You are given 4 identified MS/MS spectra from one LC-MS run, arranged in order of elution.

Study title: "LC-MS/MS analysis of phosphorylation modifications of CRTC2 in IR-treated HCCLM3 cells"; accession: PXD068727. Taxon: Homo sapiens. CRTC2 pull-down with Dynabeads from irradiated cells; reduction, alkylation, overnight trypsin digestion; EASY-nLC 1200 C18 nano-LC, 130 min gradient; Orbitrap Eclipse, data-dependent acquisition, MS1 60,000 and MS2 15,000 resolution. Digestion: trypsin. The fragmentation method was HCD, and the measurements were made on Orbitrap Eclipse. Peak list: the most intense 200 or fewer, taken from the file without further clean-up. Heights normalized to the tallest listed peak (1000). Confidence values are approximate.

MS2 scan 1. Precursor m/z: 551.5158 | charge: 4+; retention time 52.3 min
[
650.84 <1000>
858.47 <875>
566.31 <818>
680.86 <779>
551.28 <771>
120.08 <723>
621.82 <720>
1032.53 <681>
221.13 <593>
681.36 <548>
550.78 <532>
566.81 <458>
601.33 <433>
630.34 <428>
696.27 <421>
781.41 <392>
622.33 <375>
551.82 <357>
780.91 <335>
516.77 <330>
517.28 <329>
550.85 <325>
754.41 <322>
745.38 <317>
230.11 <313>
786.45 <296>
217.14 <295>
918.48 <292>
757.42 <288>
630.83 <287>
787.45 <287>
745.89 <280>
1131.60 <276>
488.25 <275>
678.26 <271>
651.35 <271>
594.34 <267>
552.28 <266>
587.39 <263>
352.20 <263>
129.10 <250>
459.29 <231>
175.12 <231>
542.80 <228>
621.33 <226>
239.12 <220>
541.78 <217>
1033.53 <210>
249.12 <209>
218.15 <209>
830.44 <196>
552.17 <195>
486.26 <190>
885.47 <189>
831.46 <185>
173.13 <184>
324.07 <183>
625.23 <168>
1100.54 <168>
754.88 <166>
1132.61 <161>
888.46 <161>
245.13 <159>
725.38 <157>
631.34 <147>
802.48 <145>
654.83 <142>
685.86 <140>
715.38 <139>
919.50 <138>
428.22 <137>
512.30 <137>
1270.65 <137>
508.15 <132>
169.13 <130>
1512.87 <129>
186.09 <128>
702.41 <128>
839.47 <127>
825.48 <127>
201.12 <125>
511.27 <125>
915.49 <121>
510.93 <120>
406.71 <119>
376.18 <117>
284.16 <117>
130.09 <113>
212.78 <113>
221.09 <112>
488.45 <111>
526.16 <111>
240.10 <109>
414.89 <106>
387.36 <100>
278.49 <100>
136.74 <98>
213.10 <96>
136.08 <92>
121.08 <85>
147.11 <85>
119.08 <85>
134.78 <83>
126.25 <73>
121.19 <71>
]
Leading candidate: TC[+119.0041]TTVAFTQVNSEDKGALAK (confidence 0.90)
Monoisotopic mass: 2202.0297 Da
Species: Homo sapiens
Ions assigned: 120.08 [F immonium]; 121.08 [F immonium M+1]; 129.10 [y1-H2O]; 130.09 [y1-NH3]; 147.11 [y1]; 201.12 [y2-NH3]; 218.15 [y2]; 221.13 [FT-CO internal]; 230.11 [TQ internal]; 249.12 [FT internal]; 324.07 [b2]; 459.29 [y5]; 508.15 [b4-H2O]; 516.77 [y10²⁺]; 517.28 [y10²⁺ M+1]; 526.16 [b4]; 566.31 [y11²⁺]; 566.81 [y11²⁺ M+1]; 587.39 [y6]; 621.33 [y12-H2O²⁺]; 621.82 [y12-NH3²⁺]; 622.33 [y12-NH3²⁺ M+1]; 625.23 [b5]; 630.34 [y12²⁺]; 630.83 [y12²⁺ M+1]; 631.34 [y12²⁺ M+2]; 678.26 [b6-H2O]; 680.86 [y13²⁺]; 681.36 [y13²⁺ M+1]; 696.27 [b6]; 702.41 [y7]; 745.38 [y14-H2O²⁺]; 745.89 [y14-H2O²⁺ M+1]; 780.91 [y15-H2O²⁺]; 781.41 [y15-NH3²⁺]; 830.44 [y16-H2O²⁺]; 831.46 [y8]; 918.48 [y9]; 1032.53 [y10]; 1033.53 [y10 M+1]; 1131.60 [y11]; 1132.61 [y11 M+1]

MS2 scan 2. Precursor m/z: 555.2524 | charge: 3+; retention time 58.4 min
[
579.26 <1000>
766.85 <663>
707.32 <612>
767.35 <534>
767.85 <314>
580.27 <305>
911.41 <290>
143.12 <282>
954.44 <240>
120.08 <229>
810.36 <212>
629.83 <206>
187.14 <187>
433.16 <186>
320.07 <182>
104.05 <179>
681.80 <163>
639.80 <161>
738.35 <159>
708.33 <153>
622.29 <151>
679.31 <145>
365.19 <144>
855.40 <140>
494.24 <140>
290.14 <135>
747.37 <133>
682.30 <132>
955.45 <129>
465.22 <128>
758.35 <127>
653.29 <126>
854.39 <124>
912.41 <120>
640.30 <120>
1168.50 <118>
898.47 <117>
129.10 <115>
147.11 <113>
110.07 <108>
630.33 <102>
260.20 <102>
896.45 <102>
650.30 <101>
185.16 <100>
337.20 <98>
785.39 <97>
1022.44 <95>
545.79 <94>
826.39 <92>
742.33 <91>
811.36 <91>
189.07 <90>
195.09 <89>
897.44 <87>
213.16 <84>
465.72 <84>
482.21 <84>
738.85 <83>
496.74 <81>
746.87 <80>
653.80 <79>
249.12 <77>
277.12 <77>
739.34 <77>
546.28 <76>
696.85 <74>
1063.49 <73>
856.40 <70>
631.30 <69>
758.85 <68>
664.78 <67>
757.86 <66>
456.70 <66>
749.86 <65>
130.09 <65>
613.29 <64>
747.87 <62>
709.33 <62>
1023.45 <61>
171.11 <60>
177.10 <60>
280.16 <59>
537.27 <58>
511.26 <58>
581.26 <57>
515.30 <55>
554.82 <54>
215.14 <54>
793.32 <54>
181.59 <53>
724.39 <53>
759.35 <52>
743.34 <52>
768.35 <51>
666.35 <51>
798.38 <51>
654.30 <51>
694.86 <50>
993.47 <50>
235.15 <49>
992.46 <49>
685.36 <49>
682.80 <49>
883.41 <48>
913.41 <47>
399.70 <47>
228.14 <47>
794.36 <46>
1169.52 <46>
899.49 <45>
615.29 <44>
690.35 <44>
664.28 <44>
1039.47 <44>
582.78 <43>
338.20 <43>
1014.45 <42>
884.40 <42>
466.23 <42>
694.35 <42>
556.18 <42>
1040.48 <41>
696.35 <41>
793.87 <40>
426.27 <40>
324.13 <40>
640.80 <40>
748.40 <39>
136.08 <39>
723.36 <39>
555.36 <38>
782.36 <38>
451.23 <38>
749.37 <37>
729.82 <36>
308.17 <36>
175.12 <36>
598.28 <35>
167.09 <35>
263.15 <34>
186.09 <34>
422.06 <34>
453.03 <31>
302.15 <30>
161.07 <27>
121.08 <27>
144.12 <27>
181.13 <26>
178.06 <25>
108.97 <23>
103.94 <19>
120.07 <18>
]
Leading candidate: MGLGHEQGFGAPC[+119.0041]LK (confidence 0.90)
Monoisotopic mass: 1662.7317 Da
Species: Homo sapiens
Ions assigned: 104.05 [M immonium]; 110.07 [H immonium]; 120.08 [F immonium]; 121.08 [F immonium M+1]; 129.10 [y1-H2O]; 130.09 [y1-NH3]; 143.12 [GL-CO internal]; 144.12 [GL-CO internal M+1]; 147.11 [y1]; 161.07 [a2]; 167.09 [GH-CO internal]; 171.11 [GL internal]; 189.07 [b2]; 195.09 [GH internal]; 228.14 [GLG internal]; 260.20 [y2]; 290.14 [y4²⁺]; 302.15 [b3]; 308.17 [LGH internal]; 320.07 [PC[+119.0041] internal]; 324.13 [GHE internal]; 365.19 [GLGH internal]; 433.16 [PC[+119.0041]L internal]; 482.21 [y3]; 579.26 [y4]; 580.27 [y4 M+1]; 581.26 [y4 M+2]; 650.30 [y5]; 653.29 [y11²⁺]; 653.80 [y11²⁺ M+1]; 654.30 [y11²⁺ M+2]; 681.80 [y12²⁺]; 682.30 [y12²⁺ M+1]; 682.80 [y12²⁺ M+2]; 707.32 [y6]; 708.33 [y6 M+1]; 709.33 [y6 M+2]; 729.82 [y13-NH3²⁺]; 738.35 [y13²⁺]; 738.85 [y13²⁺ M+1]; 739.34 [y13²⁺ M+2]; 757.86 [y14-H2O²⁺]; 758.35 [y14-NH3²⁺]; 758.85 [y14-NH3²⁺ M+1]; 759.35 [y14-NH3²⁺ M+2]; 766.85 [y14²⁺]; 767.35 [y14²⁺ M+1]; 767.85 [y14²⁺ M+2]; 768.35 [y14²⁺ M+3]; 782.36 [a8]; 793.32 [b8-NH3]; 810.36 [b8]; 811.36 [b8 M+1]; 854.39 [y7]; 911.41 [y8]; 912.41 [y8 M+1]; 913.41 [y8 M+2]; 1014.45 [b10]; 1022.44 [y9-NH3]; 1023.45 [y9-NH3 M+1]; 1039.47 [y9]; 1040.48 [y9 M+1]; 1168.50 [y10]; 1169.52 [y10 M+1]

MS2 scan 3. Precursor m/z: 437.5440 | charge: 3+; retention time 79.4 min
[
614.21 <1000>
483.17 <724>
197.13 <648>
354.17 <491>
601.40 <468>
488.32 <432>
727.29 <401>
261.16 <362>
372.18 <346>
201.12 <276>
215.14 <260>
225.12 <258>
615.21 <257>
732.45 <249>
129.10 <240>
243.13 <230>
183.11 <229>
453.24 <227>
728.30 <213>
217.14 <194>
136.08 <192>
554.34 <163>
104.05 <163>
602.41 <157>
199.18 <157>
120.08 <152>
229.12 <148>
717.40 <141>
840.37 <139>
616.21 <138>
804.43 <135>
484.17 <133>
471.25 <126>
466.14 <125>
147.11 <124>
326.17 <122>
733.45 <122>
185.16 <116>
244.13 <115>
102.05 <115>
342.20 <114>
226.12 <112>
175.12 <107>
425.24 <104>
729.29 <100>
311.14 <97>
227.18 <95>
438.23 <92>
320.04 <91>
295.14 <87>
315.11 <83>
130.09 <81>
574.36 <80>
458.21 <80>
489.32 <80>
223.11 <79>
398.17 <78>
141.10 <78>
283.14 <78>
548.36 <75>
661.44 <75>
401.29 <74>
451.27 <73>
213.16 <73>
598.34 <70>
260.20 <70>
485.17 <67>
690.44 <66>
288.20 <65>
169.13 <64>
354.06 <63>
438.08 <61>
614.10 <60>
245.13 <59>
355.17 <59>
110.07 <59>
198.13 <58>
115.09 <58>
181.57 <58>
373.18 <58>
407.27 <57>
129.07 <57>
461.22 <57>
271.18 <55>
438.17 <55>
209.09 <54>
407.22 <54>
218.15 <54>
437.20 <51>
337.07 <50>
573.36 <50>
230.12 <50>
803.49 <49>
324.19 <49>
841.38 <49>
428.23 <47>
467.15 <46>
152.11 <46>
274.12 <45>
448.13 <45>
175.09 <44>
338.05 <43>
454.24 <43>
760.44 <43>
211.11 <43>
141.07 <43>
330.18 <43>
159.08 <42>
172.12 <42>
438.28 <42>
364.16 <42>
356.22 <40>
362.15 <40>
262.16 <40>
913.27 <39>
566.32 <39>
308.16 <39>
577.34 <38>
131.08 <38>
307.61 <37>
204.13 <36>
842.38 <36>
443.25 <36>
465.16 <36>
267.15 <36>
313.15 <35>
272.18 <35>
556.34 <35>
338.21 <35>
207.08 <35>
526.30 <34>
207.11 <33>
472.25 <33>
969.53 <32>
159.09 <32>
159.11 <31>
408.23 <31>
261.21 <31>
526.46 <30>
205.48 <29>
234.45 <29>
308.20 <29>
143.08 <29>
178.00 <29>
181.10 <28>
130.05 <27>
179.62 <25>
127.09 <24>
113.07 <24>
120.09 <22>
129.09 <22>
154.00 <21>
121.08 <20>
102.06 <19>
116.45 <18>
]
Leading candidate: ELEVLLMC[+119.0041]NK (confidence 0.90)
Monoisotopic mass: 1309.6080 Da
Species: Homo sapiens
Ions assigned: 102.05 [a1]; 104.05 [M immonium]; 129.10 [y1-H2O]; 130.09 [y1-NH3]; 131.08 [y2²⁺]; 147.11 [y1]; 185.16 [VL-CO internal]; 199.18 [LL-CO internal]; 201.12 [EV-CO internal]; 211.11 [EV-H2O internal]; 213.16 [VL internal]; 215.14 [a2]; 217.14 [LM-CO internal]; 225.12 [b2-H2O]; 227.18 [LL internal]; 229.12 [EV internal]; 230.12 [EV internal M+1]; 243.13 [b2]; 244.13 [y2-NH3]; 245.13 [LM internal]; 261.16 [y2]; 262.16 [y2 M+1]; 307.61 [y4²⁺]; 324.19 [LEV-H2O internal]; 337.07 [C[+119.0041]N internal]; 342.20 [LEV internal]; 354.06 [MC[+119.0041] internal]; 354.17 [b3-H2O]; 355.17 [b3-H2O M+1]; 372.18 [b3]; 373.18 [b3 M+1]; 443.25 [a4]; 453.24 [b4-H2O]; 454.24 [b4-H2O M+1]; 465.16 [y3-H2O]; 466.14 [y3-NH3]; 467.15 [LMC[+119.0041] internal]; 471.25 [b4]; 472.25 [b4 M+1]; 483.17 [y3]; 484.17 [y3 M+1]; 566.32 [b5-H2O]; 614.21 [y4]; 615.21 [y4 M+1]; 727.29 [y5]; 728.30 [y5 M+1]; 840.37 [y6]; 841.38 [y6 M+1]

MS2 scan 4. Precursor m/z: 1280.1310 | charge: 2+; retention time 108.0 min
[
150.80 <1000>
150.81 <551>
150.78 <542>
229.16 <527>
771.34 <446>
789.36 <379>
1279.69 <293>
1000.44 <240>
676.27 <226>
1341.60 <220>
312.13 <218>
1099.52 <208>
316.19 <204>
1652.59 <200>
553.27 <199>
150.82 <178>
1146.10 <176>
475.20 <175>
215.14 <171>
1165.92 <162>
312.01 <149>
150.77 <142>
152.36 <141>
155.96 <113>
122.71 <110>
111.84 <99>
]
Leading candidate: SSHYGGSLPNVNQIGSGLAEFQSPL (confidence 0.90)
Monoisotopic mass: 2558.2401 Da
Species: Homo sapiens
Ions assigned: 229.16 [y2]; 312.13 [b3]; 316.19 [y3]; 475.20 [b4]; 676.27 [b7]; 771.34 [b8-H2O]; 789.36 [b8]; 1000.44 [b10]; 1099.52 [b11]; 1341.60 [b13]